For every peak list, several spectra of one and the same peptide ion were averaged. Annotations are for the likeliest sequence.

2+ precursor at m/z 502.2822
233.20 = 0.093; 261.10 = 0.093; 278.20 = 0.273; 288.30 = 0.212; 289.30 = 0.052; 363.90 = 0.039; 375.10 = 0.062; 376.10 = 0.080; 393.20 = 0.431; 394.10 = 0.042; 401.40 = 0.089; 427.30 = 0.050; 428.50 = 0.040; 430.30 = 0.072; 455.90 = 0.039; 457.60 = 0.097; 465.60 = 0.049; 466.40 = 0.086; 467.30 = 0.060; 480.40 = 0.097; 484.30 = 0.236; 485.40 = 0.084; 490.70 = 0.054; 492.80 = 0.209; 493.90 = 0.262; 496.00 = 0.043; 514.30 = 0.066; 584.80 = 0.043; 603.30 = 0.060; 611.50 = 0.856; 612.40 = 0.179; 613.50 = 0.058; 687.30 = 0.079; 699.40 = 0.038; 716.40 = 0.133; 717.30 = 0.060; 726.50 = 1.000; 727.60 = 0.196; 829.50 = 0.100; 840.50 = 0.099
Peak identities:
- y2, 288.30
- y3, 401.40
- y4, 514.30
- y5, 611.50
- y6, 726.50
- y6 2+, 363.90
- y7, 840.50
- b2, 278.20
- b3, 393.20
- b5, 603.30
- b6, 716.40
- b7, 829.50
- b2-NH3, 261.10
- b3-H2O, 375.10
- b3-NH3, 376.10
- b6-NH3, 699.40
- b3 13C, 394.10
- y5 13C, 612.40
- b6 13C, 717.30
- y6 13C, 727.60
Top candidate: YNDPLLLR (high)
Elemental formula: C46H74N12O13
Cleavages seen: 7 of 7
Order not fixed by the main ion series: none

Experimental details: Derived from Schizosaccharomyces pombe. Fragmented by CID. Fragment masses are of low resolution, good to about 0.5 m/z.